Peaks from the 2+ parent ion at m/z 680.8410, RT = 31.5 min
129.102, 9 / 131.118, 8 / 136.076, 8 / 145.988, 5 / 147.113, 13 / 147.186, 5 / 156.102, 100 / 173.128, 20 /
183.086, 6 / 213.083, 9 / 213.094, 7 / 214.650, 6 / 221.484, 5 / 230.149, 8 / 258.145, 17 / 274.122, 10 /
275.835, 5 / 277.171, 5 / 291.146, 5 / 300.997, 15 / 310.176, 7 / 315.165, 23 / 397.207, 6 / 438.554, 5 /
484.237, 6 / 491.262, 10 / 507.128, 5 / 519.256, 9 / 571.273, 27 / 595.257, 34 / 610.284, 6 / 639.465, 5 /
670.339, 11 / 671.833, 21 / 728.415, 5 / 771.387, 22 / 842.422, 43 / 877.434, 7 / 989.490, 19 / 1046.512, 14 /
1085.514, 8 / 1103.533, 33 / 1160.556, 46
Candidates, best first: {"K[Lactyl]GGGFATVSSSYK": "fairly high"}
Modifications: lactylation on K1 | Chemical formula: C60H93N15O21 | Error: +0.3 ppm | Backbone bonds with an ion: 12 of 12 | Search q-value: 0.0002 | Order taken from the database: none
Labelled peaks: 147.113 (y1), 310.176 (y2), 397.207 (y3), 484.237 (y4), 571.273 (y5), 670.339 (y6), 771.387 (y7), 842.422 (y8), 989.490 (y9), 1046.512 (y10), 1103.533 (y11), 1160.556 (y12), 258.145 (b2), 315.165 (b3), 519.256 (b5), 877.434 (b9), 129.102 (y1-H2O), 1085.514 (y11-H2O), 173.128 (a1), 230.149 (a2), 491.262 (a5), 671.833 (prec-H2O^2+), 136.076 (immonium Y)

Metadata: The sample material stems from Frankliniella sp. BIOUG14947-G11. Sample conditions: material: whole insect; extract: anti-lactyllysine immunoaffinity enrichment. Proteins were proteolysed with trypsin. The spectra come from Q Exactive HF, and fragmentation was by HCD.